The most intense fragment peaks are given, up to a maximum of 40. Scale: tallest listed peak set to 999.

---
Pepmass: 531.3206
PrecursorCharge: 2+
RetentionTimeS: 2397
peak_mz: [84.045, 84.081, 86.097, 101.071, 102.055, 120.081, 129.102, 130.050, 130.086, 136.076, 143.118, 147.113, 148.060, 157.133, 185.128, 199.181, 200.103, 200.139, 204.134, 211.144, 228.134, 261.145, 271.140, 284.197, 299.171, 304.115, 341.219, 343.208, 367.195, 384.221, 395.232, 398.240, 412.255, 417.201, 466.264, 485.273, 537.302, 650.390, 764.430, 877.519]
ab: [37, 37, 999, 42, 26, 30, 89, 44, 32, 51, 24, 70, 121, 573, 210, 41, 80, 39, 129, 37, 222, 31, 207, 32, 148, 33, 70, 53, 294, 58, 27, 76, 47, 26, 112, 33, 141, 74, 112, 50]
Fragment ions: 147.11 is y1 +K, 204.13 is y2 +G, 367.20 is y3 +Y, 466.26 is y4 +V, 537.30 is y5 +A, 650.39 is y6 +L, 764.43 is y7 +N, 877.52 is y8 +I, 185.13 is b2 +AI, 412.26 is b4 +IN, 129.10 is y1-H2O, 130.09 is y1-NH3, 395.23 is b4-NH3, 157.13 is a2, 200.14 is int(IN-CO), 228.13 is int(IN), 284.20 is int(LAV), 299.17 is int(NLA), 341.22 is int(IIN), 398.24 is int(NLAV), 84.08 is imm K-NH3, 86.10 is imm L/I, 136.08 is imm Y
Call: AIINLAVYGK
Probability correct: 99%
Monoisotopic mass: 1060.6281 Da
Precursor error: -1.3 ppm
Explained intensity: 80%
Bonds covered: 8 of 9
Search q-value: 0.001
Source protein: Carboxypeptidase Q (Cpq, Q9WVJ3)
Neutral mass: 1060.627 Da
Order taken from the database: A1-I2

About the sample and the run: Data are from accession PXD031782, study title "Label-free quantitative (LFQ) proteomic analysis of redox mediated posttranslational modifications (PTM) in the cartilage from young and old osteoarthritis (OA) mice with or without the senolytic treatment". Organism: Mus musculus. Sample details: strain: C57BL/6; material: knee joint cartilage; health: osteoarthritis (anterior cruciate ligament transection). Enzyme used for proteolysis: trypsin. Spectra were acquired on Q Exactive HF.